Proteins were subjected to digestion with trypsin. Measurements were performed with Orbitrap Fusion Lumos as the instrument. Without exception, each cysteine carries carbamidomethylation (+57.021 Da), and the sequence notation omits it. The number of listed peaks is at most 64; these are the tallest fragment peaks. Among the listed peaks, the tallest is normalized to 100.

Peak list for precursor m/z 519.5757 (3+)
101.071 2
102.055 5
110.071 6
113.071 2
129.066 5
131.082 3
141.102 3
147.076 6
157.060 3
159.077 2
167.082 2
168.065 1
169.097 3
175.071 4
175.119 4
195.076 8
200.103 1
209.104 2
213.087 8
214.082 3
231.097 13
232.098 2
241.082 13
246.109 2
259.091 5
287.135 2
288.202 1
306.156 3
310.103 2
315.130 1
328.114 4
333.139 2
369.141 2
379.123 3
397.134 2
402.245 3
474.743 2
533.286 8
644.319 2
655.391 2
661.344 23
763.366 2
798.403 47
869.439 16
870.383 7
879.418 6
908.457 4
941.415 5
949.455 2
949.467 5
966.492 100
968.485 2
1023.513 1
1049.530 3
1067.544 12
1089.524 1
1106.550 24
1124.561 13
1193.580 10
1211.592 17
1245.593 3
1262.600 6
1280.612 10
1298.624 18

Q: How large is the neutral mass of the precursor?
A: First m/z − 1.00728, then × 3: 1555.705 Da.

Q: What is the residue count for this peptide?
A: 14 residues in total.

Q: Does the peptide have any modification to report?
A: None to report.

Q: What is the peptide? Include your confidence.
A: EESSGTPAHQMNLR (confident, 99%)

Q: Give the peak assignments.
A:
- imm. Q, 101.071
- a1, 102.055
- imm. H, 110.071
- internal-GT-28, 131.082
- internal-PA-28, 141.102
- internal-SS-28, 147.076
- internal-SS-18, 157.060
- internal-GT, 159.077
- internal-PA, 169.097
- internal-SS, 175.071
- y1, 175.119
- internal-AH, 209.104
- a2, 231.097
- b2-18, 241.082
- internal-SGT, 246.109
- b2, 259.091
- y2, 288.202
- internal-PAH, 306.156
- b3-18, 328.114
- internal-SSGT, 333.139
- y3, 402.245
- y4, 533.286
- y5-17, 644.319
- y5, 661.344
- y6, 798.403
- y7, 869.439
- y8-17, 949.467
- y8, 966.492
- y9-18, 1049.530
- y9, 1067.544
- y10-18, 1106.550
- y10, 1124.561
- y11-18, 1193.580
- y11, 1211.592
- y12-18, 1280.612
- y12, 1298.624

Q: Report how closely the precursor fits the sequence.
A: Theory gives m/z 519.5756; the error is then +0.2 ppm.

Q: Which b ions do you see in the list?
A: b2.